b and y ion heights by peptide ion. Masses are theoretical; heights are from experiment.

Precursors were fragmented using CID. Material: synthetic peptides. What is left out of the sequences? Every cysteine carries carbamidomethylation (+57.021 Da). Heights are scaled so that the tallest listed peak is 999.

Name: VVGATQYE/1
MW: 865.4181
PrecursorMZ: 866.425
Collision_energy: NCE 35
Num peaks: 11
256.166 10 b3
311.124 90 y2
327.203 20 b4
428.250 50 b5
439.182 140 y3
540.230 200 y4
556.309 519 b6
611.267 40 y5
668.289 420 y6
719.372 999 b7
767.357 40 y7

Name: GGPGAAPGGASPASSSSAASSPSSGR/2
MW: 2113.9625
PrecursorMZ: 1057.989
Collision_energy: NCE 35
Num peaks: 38
340.162 30 b5
411.199 170 b6
503.257 250 y5
508.251 10 b7
590.289 130 y6
622.294 20 b9
668.310 20 y15 2+
677.321 170 y7
693.331 60 b10
748.358 140 y8
780.363 130 b11
819.396 60 y9
852.893 999 y20 2+
888.411 250 y21 2+
906.428 80 y10
923.930 20 y22 2+
948.453 40 b13
993.460 80 y11
1000.967 310 y24 2+
1035.485 40 b14
1080.492 70 y12
1122.517 10 b15
1167.524 90 y13
1209.549 30 b16
1238.561 20 y14
1296.582 20 b17
1335.614 420 y15
1367.619 60 b18
1422.646 160 y16
1438.656 60 b19
1493.683 40 y17
1525.688 50 b20
1550.704 50 y18
1607.726 30 y19
1612.720 100 b21
1704.778 500 y20
1775.815 40 y21
1903.874 10 y23

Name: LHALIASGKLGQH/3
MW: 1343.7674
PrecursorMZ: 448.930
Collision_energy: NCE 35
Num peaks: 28
156.077 111 y1
227.624 20 y4 2+
251.150 464 b2
274.681 20 b5 2+
291.672 10 y5 2+
320.182 30 y6 2+
322.187 91 b3
341.157 71 y3
363.698 172 y7 2+
399.217 61 y8 2+
435.271 121 b4
454.241 71 y4
455.759 91 y9 2+
502.816 40 b10 2+
512.301 172 y10 2+
531.327 20 b11 2+
547.819 858 y11 2+
548.355 999 b5
582.336 61 y5
595.356 50 b12 2+
616.349 131 y12 2+
619.393 61 b6
639.357 71 y6
706.425 20 b7
726.389 101 y7
763.446 20 b8
797.426 101 y8
910.510 20 y9

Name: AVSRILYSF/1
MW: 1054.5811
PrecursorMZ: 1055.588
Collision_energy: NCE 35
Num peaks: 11
414.246 500 b4
416.182 50 y3
527.330 140 b5
529.266 50 y4
640.414 360 b6
642.350 50 y5
798.451 190 y6
803.477 430 b7
885.483 70 y7
890.509 999 b8
984.551 100 y8

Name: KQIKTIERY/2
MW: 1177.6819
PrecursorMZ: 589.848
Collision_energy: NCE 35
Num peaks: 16
257.161 79 b2
338.182 238 y2
370.245 206 b3
405.229 48 y6 2+
461.771 32 y7 2+
467.225 111 y3
498.340 174 b4
499.311 555 b8 2+
525.801 824 y8 2+
580.309 634 y4
681.357 745 y5
712.472 48 b6
809.452 777 y6
841.514 127 b7
922.536 999 y7
1050.594 254 y8

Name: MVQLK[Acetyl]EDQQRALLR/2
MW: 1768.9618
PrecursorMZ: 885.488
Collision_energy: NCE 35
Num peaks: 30
288.203 120 y2
359.175 589 b3
401.287 300 y3
442.775 999 y7 2+
443.721 110 b7 2+
472.324 909 y4
500.288 340 y8 2+
507.750 20 b8 2+
564.810 70 y9 2+
571.779 70 b9 2+
628.425 100 y5
642.364 500 b5
649.830 140 b10 2+
685.348 240 b11 2+
706.404 300 y11 2+
741.890 110 b12 2+
756.484 170 y6
770.434 320 y12 2+
771.407 320 b6
798.432 50 b13 2+
819.968 140 y13 2+
999.569 450 y8
1014.492 80 b8
1128.612 70 y9
1142.551 110 b9
1298.718 330 y10
1369.689 180 b11
1411.802 30 y11
1482.773 260 b12
1595.857 889 b13

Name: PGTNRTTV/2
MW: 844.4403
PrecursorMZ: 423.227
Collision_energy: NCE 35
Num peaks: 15
155.081 94 b2
219.134 62 y2
256.129 31 b3
263.640 62 b5 2+
314.164 62 b6 2+
346.190 999 y6 2+
364.688 593 b7 2+
374.701 125 y7 2+
476.283 31 y4
526.273 94 b5
590.326 125 y5
627.321 62 b6
691.373 281 y6
728.369 62 b7
748.395 375 y7

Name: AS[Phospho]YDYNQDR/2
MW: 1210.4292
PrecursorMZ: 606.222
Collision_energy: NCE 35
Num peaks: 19
175.119 200 y1
239.043 110 b2
266.627 40 y4 2+
290.146 230 y2
348.159 40 y5 2+
402.106 150 b3
405.672 40 y6 2+
418.204 500 y3
487.204 410 y7 2+
517.133 490 b4
532.247 999 y4
570.703 599 y8 2+
680.196 230 b5
695.311 709 y5
794.239 290 b6
810.338 689 y6
922.298 130 b7
973.401 300 y7
1037.325 200 b8

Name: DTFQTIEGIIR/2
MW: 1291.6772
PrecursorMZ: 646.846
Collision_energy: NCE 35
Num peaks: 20
217.082 20 b2
288.203 430 y2
364.150 70 b3
401.287 130 y3
458.309 789 y4
465.274 60 y8 2+
492.209 170 b4
538.809 609 y9 2+
587.351 999 y5
589.332 30 y10 2+
593.257 270 b5
700.435 470 y6
706.341 260 b6
801.483 749 y7
835.383 260 b7
892.405 50 b8
929.541 290 y8
1005.489 270 b9
1076.610 60 y9
1118.573 120 b10